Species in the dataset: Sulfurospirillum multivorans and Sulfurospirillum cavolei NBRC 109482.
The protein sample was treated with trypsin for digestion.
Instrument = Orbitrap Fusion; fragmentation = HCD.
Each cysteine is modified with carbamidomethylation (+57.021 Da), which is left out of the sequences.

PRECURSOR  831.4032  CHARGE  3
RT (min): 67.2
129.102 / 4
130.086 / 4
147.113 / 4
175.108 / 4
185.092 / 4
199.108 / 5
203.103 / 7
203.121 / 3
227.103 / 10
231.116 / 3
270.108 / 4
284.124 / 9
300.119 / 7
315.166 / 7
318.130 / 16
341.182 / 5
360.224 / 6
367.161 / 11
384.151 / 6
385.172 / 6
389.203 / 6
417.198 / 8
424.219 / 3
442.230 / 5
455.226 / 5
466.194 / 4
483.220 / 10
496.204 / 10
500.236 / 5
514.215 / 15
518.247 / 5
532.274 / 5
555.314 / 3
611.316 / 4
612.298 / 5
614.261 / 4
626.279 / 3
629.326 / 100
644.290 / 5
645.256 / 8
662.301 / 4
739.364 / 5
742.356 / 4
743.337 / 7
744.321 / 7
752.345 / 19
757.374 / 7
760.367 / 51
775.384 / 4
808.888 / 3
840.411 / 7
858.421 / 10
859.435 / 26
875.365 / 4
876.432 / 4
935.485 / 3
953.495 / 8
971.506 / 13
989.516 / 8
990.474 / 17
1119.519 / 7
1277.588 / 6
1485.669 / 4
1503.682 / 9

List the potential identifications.
1. TTDVTGSITLPEGTEMVMPGDNVK	0.99

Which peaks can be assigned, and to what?
129.102 = y1-H2O | 130.086 = y1-NH3 | 147.113 = y1 | 175.108 = a2 | 185.092 = b2-H2O | 199.108 = int(PE-CO) | 203.103 = b2 | 203.121 = int(MV-CO) | 227.103 = int(PE) | 231.116 = int(MV) | 270.108 = int(PGD) | 284.124 = int(PEG) | 300.119 = b3-H2O | 315.166 = y6++ | 318.130 = b3 | 360.224 = y3 | 384.151 = int(PGDN) | 385.172 = int(PEGT) | 389.203 = a4 | 417.198 = b4 | 483.220 = int(PGDNV) | 500.236 = b5-H2O | 514.215 = int(PEGTE) | 518.247 = b5 | 532.274 = y5 | 611.316 = y6-H2O | 612.298 = y6-NH3 | 629.326 = y6 | 644.290 = b7-H2O | 645.256 = int(PEGTEM) | 662.301 = b7 | 742.356 = y7-H2O | 743.337 = y7-NH3 | 752.345 = y14++ | 757.374 = b8-H2O | 760.367 = y7 | 775.384 = b8 | 808.888 = y15++ | 858.421 = b9-H2O | 859.435 = y8 | 876.432 = b9 | 971.506 = b10-H2O | 989.516 = b10 | 990.474 = y9 | 1119.519 = y10 | 1277.588 = y12 | 1485.669 = y14-H2O | 1503.682 = y14

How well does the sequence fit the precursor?
The mass error is +2.2 ppm, as the calculated m/z is 831.4013.

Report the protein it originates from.
Elongation factor Tu (tuf, A0AA86DX87, Sulfurospirillum multivorans), residues 340 to 363.

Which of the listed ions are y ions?
y1, y3, y5, y6, y7, y8, y9, y10, y12, y14 and y15.